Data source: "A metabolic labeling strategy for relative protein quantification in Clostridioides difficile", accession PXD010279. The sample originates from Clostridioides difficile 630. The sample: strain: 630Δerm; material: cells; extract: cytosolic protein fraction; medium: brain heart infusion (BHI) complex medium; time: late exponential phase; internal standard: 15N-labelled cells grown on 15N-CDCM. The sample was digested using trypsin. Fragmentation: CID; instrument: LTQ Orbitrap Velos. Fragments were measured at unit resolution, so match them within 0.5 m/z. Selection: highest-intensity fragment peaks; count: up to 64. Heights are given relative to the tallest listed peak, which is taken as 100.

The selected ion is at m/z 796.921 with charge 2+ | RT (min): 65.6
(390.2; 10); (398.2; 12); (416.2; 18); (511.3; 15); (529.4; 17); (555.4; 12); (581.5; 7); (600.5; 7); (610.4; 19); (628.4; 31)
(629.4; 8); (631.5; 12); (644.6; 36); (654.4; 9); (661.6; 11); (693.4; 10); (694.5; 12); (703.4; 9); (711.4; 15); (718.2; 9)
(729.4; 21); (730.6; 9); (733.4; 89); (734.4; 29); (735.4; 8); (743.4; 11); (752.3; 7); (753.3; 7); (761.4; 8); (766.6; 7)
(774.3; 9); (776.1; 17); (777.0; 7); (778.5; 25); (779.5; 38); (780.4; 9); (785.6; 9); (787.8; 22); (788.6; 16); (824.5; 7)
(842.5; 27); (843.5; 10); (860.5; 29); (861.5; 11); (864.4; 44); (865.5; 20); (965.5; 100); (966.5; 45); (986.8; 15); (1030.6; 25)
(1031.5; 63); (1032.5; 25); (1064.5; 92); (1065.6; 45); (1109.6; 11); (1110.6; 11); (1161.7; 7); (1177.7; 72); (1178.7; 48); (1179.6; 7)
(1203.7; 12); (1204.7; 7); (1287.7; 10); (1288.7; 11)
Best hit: TSGGIIVTMPFVNEK
Assignment confidence: good
Modified residues: none | Intensity explained: 62% | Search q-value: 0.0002 | Protein: Electron transfer protein (prdC, Q17ZZ2) | Protein's organism: Clostridioides difficile | Neutral mass: 1591.827 Da | Order not fixed by the main ion series: T1-I5, P10-V12, N13-K15
Identified fragments:
mz,ion
390.2,y3
733.4,y6
864.4,y7
965.5,y8
1064.5,y9
1177.7,y10
416.2,b5
529.4,b6
628.4,b7
729.4,b8
860.5,b9
1203.7,b12
398.2,b5-H2O
511.3,b6-H2O
610.4,b7-H2O
711.4,b8-H2O
842.5,b9-H2O
600.5,a7
629.4,b7 isotope
730.6,b8 isotope
734.4,y6 isotope
843.5,b9-H2O isotope
861.5,b9 isotope
865.5,y7 isotope
966.5,y8 isotope
1065.6,y9 isotope
1178.7,y10 isotope
1204.7,b12 isotope